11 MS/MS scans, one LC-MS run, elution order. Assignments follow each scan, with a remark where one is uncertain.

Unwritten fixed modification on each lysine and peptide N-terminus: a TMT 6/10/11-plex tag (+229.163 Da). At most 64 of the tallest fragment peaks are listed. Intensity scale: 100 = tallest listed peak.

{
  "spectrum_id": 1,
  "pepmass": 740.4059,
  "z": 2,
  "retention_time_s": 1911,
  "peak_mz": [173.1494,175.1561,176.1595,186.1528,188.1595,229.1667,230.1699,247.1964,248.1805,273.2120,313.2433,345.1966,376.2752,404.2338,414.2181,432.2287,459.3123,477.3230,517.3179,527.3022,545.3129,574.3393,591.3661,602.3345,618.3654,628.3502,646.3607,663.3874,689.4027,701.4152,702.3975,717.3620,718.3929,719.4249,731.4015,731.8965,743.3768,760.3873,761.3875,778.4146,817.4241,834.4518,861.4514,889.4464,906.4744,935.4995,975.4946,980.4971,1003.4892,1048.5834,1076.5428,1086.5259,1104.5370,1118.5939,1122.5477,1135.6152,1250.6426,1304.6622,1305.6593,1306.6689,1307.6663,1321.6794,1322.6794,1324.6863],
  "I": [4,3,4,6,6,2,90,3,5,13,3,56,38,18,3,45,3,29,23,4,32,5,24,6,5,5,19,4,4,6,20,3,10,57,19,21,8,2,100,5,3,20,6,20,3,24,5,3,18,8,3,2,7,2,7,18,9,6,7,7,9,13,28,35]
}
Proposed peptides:
  DSLTDQNTK	0.99
Peak identities: 761.39 [b5] | 230.17 [whole tag] | 719.42 [y4] | 345.20 [b1] | 432.23 [b2] | 376.28 [y1] | 545.31 [b3] | 477.32 [y2] | 935.50 [y6] | 591.37 [y3] | 517.32 [a3] | 731.90 [p-NH3(2+)] | 834.45 [y5] | 889.45 [b6] | 702.40 [y4-NH3] | 731.40 [p-H2O(2+)] | 646.36 [b4] | 1003.49 [b7] | 1135.62 [y8] | 404.23 [a2] | 1048.58 [y7] | 743.38 [b5-H2O] | 1104.54 [b8] | 861.45 [a6] | 701.42 [y4-H2O] | 574.34 [y3-NH3] | 618.37 [a4] | 628.35 [b4-H2O] | 975.49 [a7] | 527.30 [b3-H2O] | 1076.54 [a8] | 414.22 [b2-H2O] | 817.42 [y5-NH3] | 459.31 [y2-H2O] | 1086.53 [b8-H2O] | 1118.59 [y8-NH3]

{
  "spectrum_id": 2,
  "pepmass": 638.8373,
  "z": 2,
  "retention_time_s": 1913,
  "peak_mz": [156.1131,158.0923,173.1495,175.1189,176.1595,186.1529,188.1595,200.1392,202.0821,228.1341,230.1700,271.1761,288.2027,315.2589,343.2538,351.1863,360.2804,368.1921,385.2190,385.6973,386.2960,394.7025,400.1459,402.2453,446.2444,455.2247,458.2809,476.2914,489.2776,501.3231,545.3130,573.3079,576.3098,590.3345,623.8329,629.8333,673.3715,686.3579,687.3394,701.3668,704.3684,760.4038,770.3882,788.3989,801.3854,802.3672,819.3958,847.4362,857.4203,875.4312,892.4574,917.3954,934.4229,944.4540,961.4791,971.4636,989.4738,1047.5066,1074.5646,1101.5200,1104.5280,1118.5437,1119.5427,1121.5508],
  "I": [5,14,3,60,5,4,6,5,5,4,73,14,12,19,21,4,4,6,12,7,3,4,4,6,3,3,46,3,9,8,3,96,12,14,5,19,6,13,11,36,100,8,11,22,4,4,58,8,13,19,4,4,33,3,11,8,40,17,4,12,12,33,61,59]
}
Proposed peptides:
  LDDQSSNLR	0.99
Peak identities: 704.37 [y6] | 573.31 [b3] | 230.17 [whole tag] | 175.12 [y1] | 819.40 [y7] | 458.28 [b2] | 989.47 [b7] | 701.37 [b4] | 934.42 [y8] | 788.40 [b5] | 343.25 [b1] | 315.26 [a1] | 875.43 [b6] | 629.83 [p-H2O(2+)] | 158.09 [y1-NH3] | 271.18 [y2-NH3] | 686.36 [y6-H2O] | 857.42 [b6-H2O] | 385.22 [y3-NH3] | 288.20 [y2] | 576.31 [y5] | 961.48 [a7] | 687.34 [y6-NH3] | 770.39 [b5-H2O] | 489.28 [y4] | 971.46 [b7-H2O] | 760.40 [a5] | 847.44 [a6] | 673.37 [a4] | 402.25 [y3] | 202.08 [internal-SN] | 200.14 [internal-NL-CO] | 801.39 [y7-H2O] | 917.40 [y8-NH3] | 228.13 [internal-NL] | 802.37 [y7-NH3] | 545.31 [a3]

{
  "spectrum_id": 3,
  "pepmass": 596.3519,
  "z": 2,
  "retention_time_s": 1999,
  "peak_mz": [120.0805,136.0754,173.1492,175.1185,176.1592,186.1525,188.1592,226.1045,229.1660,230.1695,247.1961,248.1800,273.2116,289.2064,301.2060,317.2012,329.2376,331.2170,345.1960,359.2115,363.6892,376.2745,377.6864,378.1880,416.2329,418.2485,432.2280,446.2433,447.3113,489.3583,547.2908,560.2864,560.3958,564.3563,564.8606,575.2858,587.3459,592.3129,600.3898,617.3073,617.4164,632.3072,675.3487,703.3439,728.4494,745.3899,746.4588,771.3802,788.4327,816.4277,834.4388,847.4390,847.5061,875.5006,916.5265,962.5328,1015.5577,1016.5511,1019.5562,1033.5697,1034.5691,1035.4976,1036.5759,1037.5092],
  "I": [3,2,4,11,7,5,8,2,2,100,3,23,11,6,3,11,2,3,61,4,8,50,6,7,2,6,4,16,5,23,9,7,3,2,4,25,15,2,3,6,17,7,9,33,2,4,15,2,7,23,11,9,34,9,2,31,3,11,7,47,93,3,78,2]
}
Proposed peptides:
  DTEGALK	0.70
Peak identities: 230.17 [whole tag] | 345.20 [b1] | 376.27 [y1] | 847.51 [y6] | 703.34 [b5] | 575.29 [b3] | 816.43 [b6] | 489.36 [y2] | 617.42 [y4] | 446.24 [b2] | 746.46 [y5] | 587.35 [p-H2O(2+)] | 317.20 [a1] | 547.29 [a3] | 675.35 [a5] | 788.43 [a6] | 632.31 [b4] | 418.25 [a2] | 600.39 [y4-NH3] | 560.40 [y3] | 728.45 [y5-H2O]

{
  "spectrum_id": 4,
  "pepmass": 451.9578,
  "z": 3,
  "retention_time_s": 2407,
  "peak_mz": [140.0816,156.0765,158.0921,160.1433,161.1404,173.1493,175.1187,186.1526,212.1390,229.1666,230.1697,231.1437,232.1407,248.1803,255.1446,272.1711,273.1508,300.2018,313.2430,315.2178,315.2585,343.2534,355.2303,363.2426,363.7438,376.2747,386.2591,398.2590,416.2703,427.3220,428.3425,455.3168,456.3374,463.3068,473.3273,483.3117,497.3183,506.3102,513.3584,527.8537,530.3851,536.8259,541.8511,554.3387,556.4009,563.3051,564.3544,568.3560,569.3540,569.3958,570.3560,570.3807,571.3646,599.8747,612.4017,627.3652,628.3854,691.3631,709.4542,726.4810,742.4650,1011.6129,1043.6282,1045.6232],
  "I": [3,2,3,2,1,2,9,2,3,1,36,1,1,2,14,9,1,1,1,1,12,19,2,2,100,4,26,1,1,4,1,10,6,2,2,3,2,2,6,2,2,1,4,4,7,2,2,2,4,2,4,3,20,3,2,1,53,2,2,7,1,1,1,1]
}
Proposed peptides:
  IIGDPKPR	0.99
Peak identities: 363.74 [y4(2+)] | 628.39 [b4] | 230.17 [whole tag] | 343.25 [b1] | 255.14 [y2-NH3] | 315.26 [a1] | 455.32 [internal-PK] | 272.17 [y2] | 175.12 [y1] | 726.48 [y4] | 513.36 [b3] | 456.34 [b2] | 541.85 [b6(2+)] | 427.32 [internal-PK-CO] | 158.09 [y1-NH3] | 355.23 [y4-NH3(2+)] | 506.31 [y7(2+)] | 612.40 [y3-NH3] | 709.45 [y4-NH3] | 627.37 [internal-GDPK] | 428.34 [a2] | 315.22 [y3(2+)] | 1011.61 [y7]

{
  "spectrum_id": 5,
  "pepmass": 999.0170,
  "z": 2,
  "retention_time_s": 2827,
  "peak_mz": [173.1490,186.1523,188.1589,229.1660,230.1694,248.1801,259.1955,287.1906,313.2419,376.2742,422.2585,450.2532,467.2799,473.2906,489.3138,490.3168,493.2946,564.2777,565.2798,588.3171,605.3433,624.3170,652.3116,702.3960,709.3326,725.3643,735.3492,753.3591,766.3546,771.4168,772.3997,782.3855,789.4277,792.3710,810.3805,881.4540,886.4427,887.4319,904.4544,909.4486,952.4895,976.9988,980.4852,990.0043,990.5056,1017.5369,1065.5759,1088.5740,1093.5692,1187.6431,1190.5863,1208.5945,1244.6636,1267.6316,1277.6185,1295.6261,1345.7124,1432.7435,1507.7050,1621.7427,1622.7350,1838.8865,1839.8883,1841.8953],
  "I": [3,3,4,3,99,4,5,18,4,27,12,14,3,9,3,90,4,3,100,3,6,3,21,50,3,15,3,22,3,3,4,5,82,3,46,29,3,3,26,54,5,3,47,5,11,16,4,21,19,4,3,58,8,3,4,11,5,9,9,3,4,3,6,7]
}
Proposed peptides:
  GYDSTGVAIDSPDNK	0.99
Peak identities: 565.28 [b3] | 230.17 [whole tag] | 490.32 [y2] | 789.43 [y5] | 1208.59 [b10] | 909.45 [b7] | 702.40 [y4] | 980.49 [b8] | 810.38 [b6] | 881.45 [a7] | 376.27 [y1] | 904.45 [y6] | 753.36 [b5] | 1088.57 [y8] | 652.31 [b4] | 1093.57 [b9] | 287.19 [b1] | 1017.54 [y7] | 725.36 [a5] | 450.25 [b2] | 422.26 [a2] | 1295.63 [b11] | 990.51 [p-NH3(2+)] | 1507.71 [b13] | 473.29 [y2-NH3] | 1432.74 [y12] | 1244.66 [y10] | 605.34 [y3] | 782.39 [a6] | 259.20 [a1] | 952.49 [a8] | 990.00 [p-H2O(2+)] | 1345.71 [y11] | 1622.74 [b14+i] | 1187.64 [y9] | 1065.58 [a9] | 772.40 [y5-NH3] | 1277.62 [b11-H2O] | 771.42 [y5-H2O] | 792.37 [b6-H2O] | 624.32 [a4] | 1190.59 [b10-H2O] | 588.32 [y3-NH3] | 887.43 [y6-NH3] | 886.44 [y6-H2O] | 1621.74 [b14] | 735.35 [b5-H2O] | 1267.63 [a11]

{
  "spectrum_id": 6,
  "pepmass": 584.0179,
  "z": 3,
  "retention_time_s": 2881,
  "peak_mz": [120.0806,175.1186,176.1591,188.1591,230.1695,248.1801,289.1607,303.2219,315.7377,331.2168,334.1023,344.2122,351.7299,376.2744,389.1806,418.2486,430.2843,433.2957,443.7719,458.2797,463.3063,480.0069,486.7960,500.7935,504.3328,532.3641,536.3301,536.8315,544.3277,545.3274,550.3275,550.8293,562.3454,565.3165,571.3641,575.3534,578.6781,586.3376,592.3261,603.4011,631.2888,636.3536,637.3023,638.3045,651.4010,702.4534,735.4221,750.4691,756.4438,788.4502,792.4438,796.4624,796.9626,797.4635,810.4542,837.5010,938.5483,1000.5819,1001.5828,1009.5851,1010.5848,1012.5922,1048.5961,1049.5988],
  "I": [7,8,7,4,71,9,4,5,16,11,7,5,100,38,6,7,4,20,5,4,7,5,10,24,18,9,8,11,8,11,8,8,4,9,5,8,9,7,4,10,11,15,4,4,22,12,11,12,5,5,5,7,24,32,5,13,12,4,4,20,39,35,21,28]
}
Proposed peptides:
  KDPSNVFQK	0.99
Peak identities: 351.73 [b2(2+)] | 230.17 [whole tag] | 376.27 [y1] | 500.79 [b5(2+)] | 651.40 [y3] | 1048.60 [y7] | 504.33 [y2] | 702.45 [b2] | 750.47 [y4] | 550.33 [b6(2+)] | 550.83 [b6(2+)+i] | 120.08 [imm. F] | 443.77 [b4(2+)] | 1001.58 [b5+i] | 1000.58 [b5]

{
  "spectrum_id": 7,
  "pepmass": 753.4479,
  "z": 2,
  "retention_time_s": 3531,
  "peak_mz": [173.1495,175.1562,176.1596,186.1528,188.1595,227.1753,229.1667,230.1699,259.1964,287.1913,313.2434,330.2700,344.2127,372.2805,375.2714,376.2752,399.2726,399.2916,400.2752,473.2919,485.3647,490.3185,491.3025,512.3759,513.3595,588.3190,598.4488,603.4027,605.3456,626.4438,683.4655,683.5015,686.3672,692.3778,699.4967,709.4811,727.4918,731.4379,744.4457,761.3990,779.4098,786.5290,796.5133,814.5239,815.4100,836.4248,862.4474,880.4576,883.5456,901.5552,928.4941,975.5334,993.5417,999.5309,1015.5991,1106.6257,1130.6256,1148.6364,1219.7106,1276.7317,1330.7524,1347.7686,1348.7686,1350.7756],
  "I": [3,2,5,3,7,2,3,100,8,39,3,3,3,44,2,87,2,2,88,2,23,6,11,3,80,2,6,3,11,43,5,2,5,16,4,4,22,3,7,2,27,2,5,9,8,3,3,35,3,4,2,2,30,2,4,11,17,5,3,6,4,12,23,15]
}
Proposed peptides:
  GLILTSSNDK	0.99
Peak identities: 230.17 [whole tag] | 400.28 [b2] | 376.28 [y1] | 513.36 [b3] | 372.28 [a2] | 626.44 [b4] | 287.19 [b1] | 880.46 [y6] | 993.54 [y7] | 779.41 [y5] | 485.36 [a3] | 727.49 [b5] | 1130.63 [b9] | 692.38 [y4] | 1106.63 [y8] | 491.30 [y2] | 605.35 [y3] | 814.52 [b6] | 259.20 [a1] | 744.45 [p-H2O(2+)] | 598.45 [a4] | 796.51 [b6-H2O] | 709.48 [b5-H2O] | 901.56 [b7] | 1015.60 [b8] | 699.50 [a5] | 883.55 [b7-H2O] | 862.45 [y6-H2O] | 1219.71 [y9] | 786.53 [a6] | 761.40 [y5-H2O] | 473.29 [y2-H2O] | 588.32 [y3-NH3] | 975.53 [y7-H2O] | 227.18 [internal-LI]

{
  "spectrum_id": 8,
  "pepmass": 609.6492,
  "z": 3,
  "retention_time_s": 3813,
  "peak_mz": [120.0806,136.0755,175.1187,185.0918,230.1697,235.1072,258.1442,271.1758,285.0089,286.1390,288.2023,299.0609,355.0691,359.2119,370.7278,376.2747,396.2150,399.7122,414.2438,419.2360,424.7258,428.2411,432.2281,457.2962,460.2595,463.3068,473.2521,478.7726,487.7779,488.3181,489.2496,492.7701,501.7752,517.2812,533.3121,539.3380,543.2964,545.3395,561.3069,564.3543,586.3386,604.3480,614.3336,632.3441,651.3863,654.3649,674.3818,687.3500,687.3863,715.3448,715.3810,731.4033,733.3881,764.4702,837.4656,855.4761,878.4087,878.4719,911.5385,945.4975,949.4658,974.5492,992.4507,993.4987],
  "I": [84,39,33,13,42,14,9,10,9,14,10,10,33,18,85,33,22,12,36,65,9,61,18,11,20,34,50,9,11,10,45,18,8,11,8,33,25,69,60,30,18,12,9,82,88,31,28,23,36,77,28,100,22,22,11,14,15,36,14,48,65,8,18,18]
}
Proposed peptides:
  ETTATTDFGEGSLLR	0.99
Peak identities: 731.40 [y7] | 120.08 [imm. F] | 632.34 [b4] | 545.34 [y5] | 949.47 [b7] | 561.31 [b3] | 230.17 [whole tag] | 878.47 [y8] | 175.12 [y1] | 715.38 [b5-H2O] | 674.38 [y6] | 543.30 [b3-H2O] | 733.39 [b5] | 460.26 [b2] | 359.21 [b1] | 993.50 [y9] | 604.35 [a4] | 271.18 [y2-NH3] | 488.32 [y4] | 288.20 [y2] | 258.14 [internal-GSL] | 614.33 [b4-H2O] | 533.31 [a3]

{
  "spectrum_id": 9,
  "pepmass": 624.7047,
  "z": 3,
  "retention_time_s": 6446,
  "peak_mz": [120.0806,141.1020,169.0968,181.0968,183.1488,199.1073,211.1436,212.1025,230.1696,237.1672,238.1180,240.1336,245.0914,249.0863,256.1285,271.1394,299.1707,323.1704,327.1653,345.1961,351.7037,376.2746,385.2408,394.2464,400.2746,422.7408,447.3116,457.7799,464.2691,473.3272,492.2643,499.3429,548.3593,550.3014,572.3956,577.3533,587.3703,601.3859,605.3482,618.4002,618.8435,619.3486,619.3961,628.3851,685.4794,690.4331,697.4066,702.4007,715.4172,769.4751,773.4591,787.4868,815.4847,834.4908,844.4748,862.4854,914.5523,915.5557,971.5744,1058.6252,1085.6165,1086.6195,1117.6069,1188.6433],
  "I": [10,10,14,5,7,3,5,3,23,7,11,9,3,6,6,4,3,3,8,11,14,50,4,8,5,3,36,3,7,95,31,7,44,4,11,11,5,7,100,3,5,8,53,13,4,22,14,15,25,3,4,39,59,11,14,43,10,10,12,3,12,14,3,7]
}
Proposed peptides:
  DFLPIVGNPAATAK	0.99
Peak identities: 605.35 [b3] | 815.48 [b5] | 619.40 [y4] | 376.27 [y1] | 548.36 [y3] | 787.49 [y6] | 447.31 [y2] | 492.26 [b2] | 230.17 [whole tag] | 690.43 [y5] | 702.40 [b4] | 169.10 [internal-PA] | 1086.62 [b8+i] | 1085.62 [b8] | 971.57 [b7] | 577.35 [a3] | 345.20 [b1] | 141.10 [internal-PA-CO] | 915.56 [b6+i] | 914.55 [b6] | 120.08 [imm. F] | 240.13 [internal-PAA] | 394.25 [y6(2+)] | 183.15 [internal-LP-CO] | 464.27 [a2] | 601.39 [y4-H2O] | 211.14 [internal-LP] | 271.14 [internal-VGN] | 385.24 [y6-H2O(2+)] | 769.48 [y6-H2O] | 212.10 [internal-NP]

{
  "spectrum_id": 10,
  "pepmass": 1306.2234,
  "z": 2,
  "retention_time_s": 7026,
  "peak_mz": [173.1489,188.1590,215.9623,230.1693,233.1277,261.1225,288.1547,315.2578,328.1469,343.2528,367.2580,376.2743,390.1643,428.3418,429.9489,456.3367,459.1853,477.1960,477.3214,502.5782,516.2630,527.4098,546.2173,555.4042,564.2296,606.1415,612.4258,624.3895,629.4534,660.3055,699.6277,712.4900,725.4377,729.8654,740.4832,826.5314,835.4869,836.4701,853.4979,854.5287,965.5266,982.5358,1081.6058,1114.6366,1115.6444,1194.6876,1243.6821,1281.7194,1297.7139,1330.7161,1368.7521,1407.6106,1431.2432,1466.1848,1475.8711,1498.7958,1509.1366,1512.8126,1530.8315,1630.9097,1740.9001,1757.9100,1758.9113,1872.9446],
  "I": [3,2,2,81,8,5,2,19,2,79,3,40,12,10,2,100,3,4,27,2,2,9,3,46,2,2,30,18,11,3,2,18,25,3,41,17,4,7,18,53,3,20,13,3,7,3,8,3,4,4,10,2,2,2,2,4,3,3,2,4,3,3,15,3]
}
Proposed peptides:
  LLVGQNPYESSLVEQTFTK	0.99
Peak identities: 456.34 [b2] | 230.17 [whole tag] | 343.25 [b1] | 854.53 [b6] | 555.40 [b3] | 740.48 [b5] | 376.27 [y1] | 612.43 [b4] | 477.32 [y2] | 725.44 [y4] | 982.54 [y6] | 315.26 [a1] | 853.50 [y5] | 712.49 [a5] | 624.39 [y3] | 826.53 [a6] | 1081.61 [y7] | 390.16 [internal-PYE] | 428.34 [a2] | 1368.75 [y10] | 527.41 [a3] | 233.13 [internal-PY-CO] | 1243.68 [b9] | 836.47 [y5-NH3] | 261.12 [internal-PY] | 1297.71 [p-NH3(2+)] | 1330.72 [b10] | 835.49 [y5-H2O] | 477.20 [internal-PYES] | 1512.81 [b12-H2O] | 1194.69 [y8] | 1757.91 [y13] | 1281.72 [y9] | 1114.64 [b8] | 288.15 [internal-SSL] | 1530.83 [b12] | 564.23 [internal-PYESS]

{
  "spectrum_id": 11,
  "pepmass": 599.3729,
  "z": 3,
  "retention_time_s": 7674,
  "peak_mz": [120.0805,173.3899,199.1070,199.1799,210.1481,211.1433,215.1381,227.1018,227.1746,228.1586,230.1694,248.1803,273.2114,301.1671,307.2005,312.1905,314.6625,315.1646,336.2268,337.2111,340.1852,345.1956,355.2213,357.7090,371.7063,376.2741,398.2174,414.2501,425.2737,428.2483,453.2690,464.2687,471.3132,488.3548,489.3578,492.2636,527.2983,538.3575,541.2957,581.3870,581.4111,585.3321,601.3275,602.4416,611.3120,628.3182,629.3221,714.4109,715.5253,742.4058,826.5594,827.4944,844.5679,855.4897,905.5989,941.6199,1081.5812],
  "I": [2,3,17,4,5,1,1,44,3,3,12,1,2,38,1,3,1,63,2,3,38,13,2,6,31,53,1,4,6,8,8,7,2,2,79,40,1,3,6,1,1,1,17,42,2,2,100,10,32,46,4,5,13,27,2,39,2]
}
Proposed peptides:
  DFHLLPELIIK	0.99
Peak identities: 629.32 [b3] | 489.36 [y2] | 315.16 [b3(2+)] | 376.27 [y1] | 742.41 [b4] | 227.10 [internal-PE] | 602.44 [y3] | 492.26 [b2] | 941.62 [y6] | 340.19 [internal-LPE] | 715.53 [y4] | 371.71 [b4(2+)] | 855.49 [b5] | 601.33 [a3] | 199.11 [internal-PE-CO] | 345.20 [b1] | 844.57 [y5] | 230.17 [whole tag] | 714.41 [a4] | 453.27 [internal-LLPE] | 428.25 [b5(2+)] | 464.27 [a2] | 541.30 [b7(2+)] | 827.49 [a5] | 199.18 [internal-LL-CO] | 826.56 [y5-H2O] | 227.17 [internal-LL] | 471.31 [y6(2+)] | 1081.58 [b7] | 120.08 [imm. F] | 611.31 [b3-H2O] | 211.14 [internal-LP] | 398.22 [internal-FHL]

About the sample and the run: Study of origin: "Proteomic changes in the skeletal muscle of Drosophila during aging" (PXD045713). The material is from Drosophila melanogaster. Experimental condition: run type: fraction series; strain: w1118; material: thorax (skeletal muscle), male; mixed conditions: age 1 week and 8 weeks; fraction: 4. The digestion used trypsin. Tandem mass spectra were obtained on Orbitrap Fusion by means of HCD fragmentation.